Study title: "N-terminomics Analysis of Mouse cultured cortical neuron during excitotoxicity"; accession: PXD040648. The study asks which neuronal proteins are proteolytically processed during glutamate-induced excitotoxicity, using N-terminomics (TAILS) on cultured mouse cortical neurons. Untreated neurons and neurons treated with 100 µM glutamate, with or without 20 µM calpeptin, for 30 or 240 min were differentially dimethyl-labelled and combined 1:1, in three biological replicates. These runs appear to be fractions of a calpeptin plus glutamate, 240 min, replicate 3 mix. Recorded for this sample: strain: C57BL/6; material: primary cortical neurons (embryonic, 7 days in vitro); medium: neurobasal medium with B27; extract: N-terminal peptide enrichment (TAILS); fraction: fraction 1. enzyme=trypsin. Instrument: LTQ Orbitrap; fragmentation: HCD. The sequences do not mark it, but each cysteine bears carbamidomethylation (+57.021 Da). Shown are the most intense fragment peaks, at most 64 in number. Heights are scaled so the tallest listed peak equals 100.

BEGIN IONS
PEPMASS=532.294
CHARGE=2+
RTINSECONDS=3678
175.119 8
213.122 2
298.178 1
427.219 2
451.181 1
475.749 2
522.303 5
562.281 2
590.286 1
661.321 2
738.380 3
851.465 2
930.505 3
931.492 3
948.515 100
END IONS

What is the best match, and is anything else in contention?
(me2)-SPLSEYALR (confidence 0.90)

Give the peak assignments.
175.119 = y1 +R, 522.303 = y4 +YAL, 738.380 = y6 +SE, 851.465 = y7 +L, 948.515 = y8 +P, 213.122 = b2 +(me2)-SP, 930.505 = y8-H2O, 931.492 = y8-NH3, 298.178 = int PLS, 427.219 = int PLSE, 451.181 = int SEYA, 590.286 = int PLSEY, 661.321 = int PLSEYA

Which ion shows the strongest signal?
That peak, m/z 948.515, is y8: the last 8 residues (PLSEYALR), charge 1+.